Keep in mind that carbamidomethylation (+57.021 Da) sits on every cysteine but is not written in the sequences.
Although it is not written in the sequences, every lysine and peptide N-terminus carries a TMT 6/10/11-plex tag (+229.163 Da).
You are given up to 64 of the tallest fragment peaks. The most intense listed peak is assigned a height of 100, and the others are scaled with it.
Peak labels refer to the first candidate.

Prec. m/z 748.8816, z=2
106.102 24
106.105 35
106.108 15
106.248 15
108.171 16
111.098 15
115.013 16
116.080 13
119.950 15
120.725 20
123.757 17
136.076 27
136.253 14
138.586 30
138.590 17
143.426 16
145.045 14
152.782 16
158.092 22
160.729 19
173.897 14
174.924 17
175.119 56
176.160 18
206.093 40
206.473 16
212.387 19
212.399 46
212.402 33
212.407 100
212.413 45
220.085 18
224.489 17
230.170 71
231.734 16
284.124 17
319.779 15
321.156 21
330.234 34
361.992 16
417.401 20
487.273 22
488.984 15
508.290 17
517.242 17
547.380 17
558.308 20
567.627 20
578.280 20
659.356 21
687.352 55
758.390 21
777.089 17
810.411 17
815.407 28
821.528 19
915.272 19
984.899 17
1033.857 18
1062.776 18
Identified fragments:
y1 +R: 175.12
y7: 810.41
b2 +QE: 487.27
b3 +A: 558.31
b4 +E: 687.35
b5 +A: 758.39
y1-NH3: 158.09
y2-NH3: 321.16
a1: 330.23
a4: 659.36
immonium Y: 136.08
whole tag: 230.17
Best candidate: QEAEATATQYR
How sure: very high, 98%
PTMs: only the fixed ones
Elemental formula: C60[13C]4H102N17[15N]O23
Intensity explained: 27%
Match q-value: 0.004
Observed mass: 1495.749 Da
Residues whose order the peaks leave open: Q1-E2, T6-Y10

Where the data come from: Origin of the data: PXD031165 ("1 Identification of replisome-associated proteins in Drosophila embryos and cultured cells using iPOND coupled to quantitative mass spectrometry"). The sample under study is from Drosophila melanogaster. The sample: material: whole embryos; time: 3-5 h after egg laying (post-MZT); extract: iPOND streptavidin pull-down of EdU-labelled nascent chromatin; multiplexed conditions: EdU pulse and thymidine chase replicates. Protease used: trypsin. The spectra were recorded with HCD fragmentation.